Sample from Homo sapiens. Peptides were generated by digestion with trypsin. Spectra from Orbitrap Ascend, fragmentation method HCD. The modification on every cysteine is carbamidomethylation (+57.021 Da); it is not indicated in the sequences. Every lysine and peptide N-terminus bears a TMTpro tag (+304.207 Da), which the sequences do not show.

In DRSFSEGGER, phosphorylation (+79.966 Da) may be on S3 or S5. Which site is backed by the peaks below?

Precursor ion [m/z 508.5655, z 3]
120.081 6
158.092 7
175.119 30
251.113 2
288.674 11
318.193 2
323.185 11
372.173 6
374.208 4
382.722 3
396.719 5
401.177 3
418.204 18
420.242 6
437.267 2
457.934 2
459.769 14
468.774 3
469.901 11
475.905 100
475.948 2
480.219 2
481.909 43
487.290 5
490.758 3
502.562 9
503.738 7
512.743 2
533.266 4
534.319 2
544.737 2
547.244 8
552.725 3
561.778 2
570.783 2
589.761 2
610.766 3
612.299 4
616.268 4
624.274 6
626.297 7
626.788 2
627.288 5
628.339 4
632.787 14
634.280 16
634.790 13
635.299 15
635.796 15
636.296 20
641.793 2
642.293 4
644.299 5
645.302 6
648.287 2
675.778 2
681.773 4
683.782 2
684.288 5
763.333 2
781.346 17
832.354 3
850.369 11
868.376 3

The fragment evidence, b3^2+ at 372.173, y6 at 634.280 and y7 at 781.346, agrees with S3 but not with S5. Site assignment: S3 (DRS(ph)FSEGGER).

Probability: 0.99
Fragment matches: 475.905 [precursor-98^3+]; 175.119 [y1]; 418.204 [y4]; 781.346 [y7]; 634.280 [y6]; 323.185 [b3-98^2+]; 288.674 [b2^2+]; 850.369 [y8-98]; 502.562 [precursor-18^3+]; 547.244 [y5]; 158.092 [y1-17]; 503.738 [y9-98^2+]; 626.297 [b9-98^2+]; 420.242 [b1]; 120.081 [immonium F]; 372.173 [b3^2+]; 396.719 [b4-98^2+]; 616.268 [y6-18]; 533.266 [b7-98^2+]; 401.177 [y4-17]; 610.766 [b8^2+]; 552.725 [y9^2+]; 561.778 [b8-98^2+]; 544.737 [b6-18^2+]; 763.333 [y7-18]; 480.219 [b5-18^2+]